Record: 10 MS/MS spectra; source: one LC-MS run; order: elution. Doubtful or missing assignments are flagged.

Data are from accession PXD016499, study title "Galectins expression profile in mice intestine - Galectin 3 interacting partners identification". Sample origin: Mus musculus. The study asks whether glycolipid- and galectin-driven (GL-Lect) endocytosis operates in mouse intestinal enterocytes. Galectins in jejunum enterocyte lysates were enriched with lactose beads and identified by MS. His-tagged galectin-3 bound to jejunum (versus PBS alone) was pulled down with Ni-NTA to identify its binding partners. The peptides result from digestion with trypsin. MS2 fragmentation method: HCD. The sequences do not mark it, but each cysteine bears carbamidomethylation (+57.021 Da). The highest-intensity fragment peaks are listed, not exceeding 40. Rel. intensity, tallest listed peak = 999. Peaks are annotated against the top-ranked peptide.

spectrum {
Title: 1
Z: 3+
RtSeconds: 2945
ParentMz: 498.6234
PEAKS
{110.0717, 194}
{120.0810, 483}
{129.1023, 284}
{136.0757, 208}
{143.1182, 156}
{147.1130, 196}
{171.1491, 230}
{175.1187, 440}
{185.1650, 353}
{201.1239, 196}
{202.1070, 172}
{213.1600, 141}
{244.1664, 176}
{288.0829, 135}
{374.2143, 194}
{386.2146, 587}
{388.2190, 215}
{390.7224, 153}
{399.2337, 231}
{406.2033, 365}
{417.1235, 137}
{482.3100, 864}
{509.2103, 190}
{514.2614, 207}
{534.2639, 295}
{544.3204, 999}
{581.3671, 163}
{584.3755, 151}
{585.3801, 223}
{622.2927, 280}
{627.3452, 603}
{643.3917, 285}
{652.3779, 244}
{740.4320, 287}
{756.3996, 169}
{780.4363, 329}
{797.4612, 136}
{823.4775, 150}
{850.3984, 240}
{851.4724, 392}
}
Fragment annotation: none made
Candidates, best first: unknown
Precursor neutral mass: 1492.848 Da

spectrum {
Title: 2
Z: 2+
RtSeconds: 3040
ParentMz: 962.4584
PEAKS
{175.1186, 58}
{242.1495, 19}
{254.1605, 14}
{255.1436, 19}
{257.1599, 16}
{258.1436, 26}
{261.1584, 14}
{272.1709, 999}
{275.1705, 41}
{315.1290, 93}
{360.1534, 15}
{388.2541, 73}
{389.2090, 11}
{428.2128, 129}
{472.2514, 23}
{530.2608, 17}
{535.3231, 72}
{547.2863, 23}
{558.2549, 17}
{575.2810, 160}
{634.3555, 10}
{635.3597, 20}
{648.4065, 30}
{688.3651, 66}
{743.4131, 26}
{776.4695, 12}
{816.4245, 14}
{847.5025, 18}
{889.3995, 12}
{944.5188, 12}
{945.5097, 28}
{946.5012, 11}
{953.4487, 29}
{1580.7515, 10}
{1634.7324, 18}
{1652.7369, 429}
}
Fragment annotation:
175.1186	y1
254.1605	y2-H2O
255.1436	y2-NH3
258.1436	internal VTG
272.1709	y2
360.1534	b3-H2O
472.2514	internal DTVR
743.4131	y6
953.4487	parent-H2O++
1634.7324	b16-H2O
1652.7369	b16
Candidates, best first:
* (+42.01)-FSTVTGESGSADTVRDPR - 0.35
Precursor neutral mass: 1922.902 Da

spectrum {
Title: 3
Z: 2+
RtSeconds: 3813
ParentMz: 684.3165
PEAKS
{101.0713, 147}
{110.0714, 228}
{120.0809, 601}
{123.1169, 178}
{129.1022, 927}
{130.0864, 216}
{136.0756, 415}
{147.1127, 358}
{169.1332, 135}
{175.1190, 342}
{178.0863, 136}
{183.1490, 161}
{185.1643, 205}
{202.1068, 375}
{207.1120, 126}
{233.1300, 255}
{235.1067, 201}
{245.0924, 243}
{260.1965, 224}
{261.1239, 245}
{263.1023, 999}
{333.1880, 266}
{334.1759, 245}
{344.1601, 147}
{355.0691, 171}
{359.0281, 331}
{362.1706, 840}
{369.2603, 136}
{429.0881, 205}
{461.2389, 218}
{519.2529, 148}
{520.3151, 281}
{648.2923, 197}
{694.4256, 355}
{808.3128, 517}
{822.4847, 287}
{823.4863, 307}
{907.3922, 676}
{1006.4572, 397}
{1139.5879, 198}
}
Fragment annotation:
136.0756	imm. Y
175.1190	y1
178.0863	a1
235.1067	a2
245.0924	b2-H2O
263.1023	b2
333.1880	y3
334.1759	a3
344.1601	b3-H2O
362.1706	b3
461.2389	b4
519.2529	y5
648.2923	y6
907.3922	y8
1006.4572	y9
Candidates, best first:
* (+42.01)-YGVVVCEADTGR - 0.80
Precursor neutral mass: 1366.618 Da

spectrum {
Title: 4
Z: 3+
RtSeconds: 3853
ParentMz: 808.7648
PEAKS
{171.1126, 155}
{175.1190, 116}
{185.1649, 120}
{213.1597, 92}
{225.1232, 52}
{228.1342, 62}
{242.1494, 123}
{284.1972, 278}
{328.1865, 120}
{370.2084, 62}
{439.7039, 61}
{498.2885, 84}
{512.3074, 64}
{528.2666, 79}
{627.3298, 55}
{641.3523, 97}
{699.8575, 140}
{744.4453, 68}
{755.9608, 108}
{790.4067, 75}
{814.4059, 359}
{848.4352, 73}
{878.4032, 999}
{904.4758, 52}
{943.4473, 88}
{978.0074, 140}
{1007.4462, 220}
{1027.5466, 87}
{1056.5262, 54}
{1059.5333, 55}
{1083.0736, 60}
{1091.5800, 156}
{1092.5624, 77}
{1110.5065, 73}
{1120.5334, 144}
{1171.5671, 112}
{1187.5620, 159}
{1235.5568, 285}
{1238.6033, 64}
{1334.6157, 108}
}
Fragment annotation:
175.1190	y1
225.1232	b2-NH3
242.1494	b2
370.2084	b3
904.4758	y14++
978.0074	y15++
1027.5466	y16++
1091.5800	y17++
1110.5065	y8
1238.6033	y9
Candidates, best first:
* LQQVFIELTLKEEQEEYKR as its M+1 isotope - 0.90
Matched intensity: 17%
Precursor neutral mass: 2423.273 Da (M+1 peak)

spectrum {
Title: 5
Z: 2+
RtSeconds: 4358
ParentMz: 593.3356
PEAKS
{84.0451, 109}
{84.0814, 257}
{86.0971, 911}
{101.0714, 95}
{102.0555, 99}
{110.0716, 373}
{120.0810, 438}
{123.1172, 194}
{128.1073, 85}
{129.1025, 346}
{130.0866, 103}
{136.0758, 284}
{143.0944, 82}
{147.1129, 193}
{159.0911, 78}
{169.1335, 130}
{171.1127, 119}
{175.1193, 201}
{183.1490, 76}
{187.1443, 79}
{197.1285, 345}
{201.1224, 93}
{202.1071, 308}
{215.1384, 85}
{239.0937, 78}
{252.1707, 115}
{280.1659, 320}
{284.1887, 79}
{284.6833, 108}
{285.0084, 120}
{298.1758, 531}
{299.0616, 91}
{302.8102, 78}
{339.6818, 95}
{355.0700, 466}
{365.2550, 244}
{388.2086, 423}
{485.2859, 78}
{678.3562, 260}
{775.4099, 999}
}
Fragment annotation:
86.0971	imm. L/I
120.0810	imm. F
169.1335	a2
175.1193	y1
187.1443	internal TL-CO
197.1285	b2
215.1384	internal TL
280.1659	b3-H2O
298.1758	b3
339.6818	y6++
388.2086	y7++
678.3562	y6
775.4099	y7
Candidates, best first:
* (+26.02)-LGTLPPAFSTR - 0.85
Matched intensity: 53%
Precursor neutral mass: 1184.657 Da

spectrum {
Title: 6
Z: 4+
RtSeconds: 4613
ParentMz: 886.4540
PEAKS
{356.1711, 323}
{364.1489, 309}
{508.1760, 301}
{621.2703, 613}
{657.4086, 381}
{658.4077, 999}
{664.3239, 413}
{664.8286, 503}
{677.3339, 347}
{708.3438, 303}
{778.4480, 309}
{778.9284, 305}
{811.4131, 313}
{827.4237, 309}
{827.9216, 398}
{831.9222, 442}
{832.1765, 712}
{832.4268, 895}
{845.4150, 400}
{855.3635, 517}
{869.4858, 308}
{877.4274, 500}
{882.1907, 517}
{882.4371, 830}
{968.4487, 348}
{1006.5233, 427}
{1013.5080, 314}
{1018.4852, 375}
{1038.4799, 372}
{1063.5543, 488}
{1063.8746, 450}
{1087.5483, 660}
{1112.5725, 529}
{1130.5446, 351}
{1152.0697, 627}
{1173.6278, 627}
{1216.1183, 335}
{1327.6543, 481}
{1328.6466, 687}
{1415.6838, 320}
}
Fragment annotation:
356.1711	b3
831.9222	y29++++
832.1765	y29++++ M+1
832.4268	y29++++ M+2
882.1907	parent-NH3++++
882.4371	parent-NH3++++ M+1
1013.5080	b9
1087.5483	y19++
1112.5725	b10
1152.0697	y20++
1216.1183	y21++
1415.6838	b25-H2O++
Candidates, best first:
* FAHTNIESLVKEYDDN(+0.98)GEGITIFRPLHLANK - 0.30
* FAHTNIESLVKEYDDNGEGITIFRPLHLAN(+0.98)K - 0.10
Precursor neutral mass: 3541.787 Da

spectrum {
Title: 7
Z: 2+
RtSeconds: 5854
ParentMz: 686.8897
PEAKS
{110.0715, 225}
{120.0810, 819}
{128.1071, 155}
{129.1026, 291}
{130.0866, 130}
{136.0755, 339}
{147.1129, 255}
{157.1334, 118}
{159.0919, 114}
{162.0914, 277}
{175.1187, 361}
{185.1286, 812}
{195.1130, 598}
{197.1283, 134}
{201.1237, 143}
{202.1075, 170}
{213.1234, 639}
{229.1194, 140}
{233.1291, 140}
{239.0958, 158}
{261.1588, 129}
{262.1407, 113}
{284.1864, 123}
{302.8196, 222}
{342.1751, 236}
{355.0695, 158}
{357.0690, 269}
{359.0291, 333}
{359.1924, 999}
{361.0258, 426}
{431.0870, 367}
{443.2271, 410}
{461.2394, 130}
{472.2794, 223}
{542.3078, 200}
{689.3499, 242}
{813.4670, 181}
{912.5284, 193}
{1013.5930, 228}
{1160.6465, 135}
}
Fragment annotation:
120.0810	imm. F
129.1026	y1-H2O
130.0866	y1-NH3
147.1129	y1
185.1286	a2
195.1130	b2-H2O
201.1237	internal TV
213.1234	b2
229.1194	internal VE
262.1407	y2
342.1751	b3-H2O
359.1924	y3
443.2271	b4-H2O
461.2394	b4
472.2794	y4
542.3078	b5-H2O
689.3499	b6
813.4670	y7
912.5284	y8
1013.5930	y9
1160.6465	y10
Candidates, best first:
* (+26.02)-VSFTVEVLLPDK - 0.90
Matched intensity: 63%
Precursor neutral mass: 1371.765 Da

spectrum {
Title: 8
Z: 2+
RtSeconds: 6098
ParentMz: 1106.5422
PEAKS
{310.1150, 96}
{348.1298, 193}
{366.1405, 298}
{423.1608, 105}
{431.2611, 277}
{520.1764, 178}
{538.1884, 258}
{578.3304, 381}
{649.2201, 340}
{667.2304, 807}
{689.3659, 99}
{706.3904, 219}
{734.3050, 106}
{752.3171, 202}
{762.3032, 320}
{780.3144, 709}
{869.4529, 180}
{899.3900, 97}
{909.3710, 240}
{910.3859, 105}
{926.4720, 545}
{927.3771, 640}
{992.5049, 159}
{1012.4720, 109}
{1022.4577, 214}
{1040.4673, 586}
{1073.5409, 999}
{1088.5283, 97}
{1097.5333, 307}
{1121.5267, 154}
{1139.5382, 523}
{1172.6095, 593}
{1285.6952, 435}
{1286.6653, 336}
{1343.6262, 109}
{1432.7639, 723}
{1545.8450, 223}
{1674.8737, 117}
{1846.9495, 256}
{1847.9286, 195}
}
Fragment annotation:
310.1150	internal DHG
348.1298	b3-H2O
366.1405	b3
423.1608	b4
431.2611	y4
520.1764	b5-H2O
538.1884	b5
578.3304	y5
649.2201	b6-H2O
667.2304	b6
689.3659	y6-NH3
706.3904	y6
752.3171	a7
762.3032	b7-H2O
780.3144	b7
869.4529	y7
899.3900	a8
909.3710	b8-H2O
926.4720	y8
927.3771	b8
992.5049	y17++
1012.4720	a9
1022.4577	b9-H2O
1040.4673	b9
1073.5409	y9
1097.5333	parent-H2O++
1121.5267	b10-H2O
1139.5382	b10
1172.6095	y10
1285.6952	y11
1343.6262	b12
1432.7639	y12
1545.8450	y13
1674.8737	y14
1846.9495	y16
Candidates, best first:
* (+42.01)-ADHGDEIFLVFGYQFGNIK - 0.90
Matched intensity: 93%
Precursor neutral mass: 2211.070 Da

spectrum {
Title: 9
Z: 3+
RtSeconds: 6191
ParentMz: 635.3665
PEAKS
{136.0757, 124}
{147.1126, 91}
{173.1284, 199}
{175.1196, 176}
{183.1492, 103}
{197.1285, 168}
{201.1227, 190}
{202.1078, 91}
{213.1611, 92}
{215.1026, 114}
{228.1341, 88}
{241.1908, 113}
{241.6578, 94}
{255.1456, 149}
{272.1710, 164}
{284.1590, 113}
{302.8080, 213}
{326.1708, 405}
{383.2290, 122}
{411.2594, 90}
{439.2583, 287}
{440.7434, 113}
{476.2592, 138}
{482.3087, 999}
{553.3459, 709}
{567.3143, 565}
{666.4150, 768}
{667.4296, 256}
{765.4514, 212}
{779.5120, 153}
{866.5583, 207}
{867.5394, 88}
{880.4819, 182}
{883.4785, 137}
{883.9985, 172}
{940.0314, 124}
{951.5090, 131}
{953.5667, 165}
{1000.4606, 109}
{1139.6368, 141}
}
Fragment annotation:
173.1284	internal SL-CO
175.1196	y1
197.1285	b2
201.1227	internal SL
215.1026	internal VD
228.1341	internal QV
241.6578	y4++
255.1456	y2-NH3
272.1710	y2
326.1708	b3
411.2594	a4
439.2583	b4
482.3087	y4
553.3459	y5
567.3143	b5
765.4514	b7
779.5120	y7
866.5583	y8
880.4819	b8
951.5090	b9
953.5667	y9
1139.6368	y11
Candidates, best first:
* (+26.02)-LGEIQVVDASSLLAPLPR - 0.85
Matched intensity: 65%
Precursor neutral mass: 1903.078 Da

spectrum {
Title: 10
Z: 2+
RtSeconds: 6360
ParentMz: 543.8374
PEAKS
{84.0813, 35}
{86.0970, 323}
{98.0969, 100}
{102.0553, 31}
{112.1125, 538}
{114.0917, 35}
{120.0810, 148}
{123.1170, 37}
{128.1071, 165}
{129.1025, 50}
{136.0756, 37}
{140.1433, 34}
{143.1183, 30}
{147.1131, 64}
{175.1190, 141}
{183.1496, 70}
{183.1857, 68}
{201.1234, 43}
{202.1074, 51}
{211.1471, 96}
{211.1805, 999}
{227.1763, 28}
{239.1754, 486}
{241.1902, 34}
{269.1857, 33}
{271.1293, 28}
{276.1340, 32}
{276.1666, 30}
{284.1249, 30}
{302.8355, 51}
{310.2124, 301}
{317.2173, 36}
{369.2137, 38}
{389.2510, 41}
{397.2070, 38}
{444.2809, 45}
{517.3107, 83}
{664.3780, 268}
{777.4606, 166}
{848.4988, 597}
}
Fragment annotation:
86.0970	imm. L/I
98.0969	a1
120.0810	imm. F
175.1190	y1
211.1805	a2
239.1754	b2
276.1340	internal FQ
276.1666	y2
310.2124	b3
389.2510	y3
517.3107	y4
664.3780	y5
777.4606	y6
848.4988	y7
Candidates, best first:
* (+26.02)-VLALFQLTR - 0.80
Precursor neutral mass: 1085.660 Da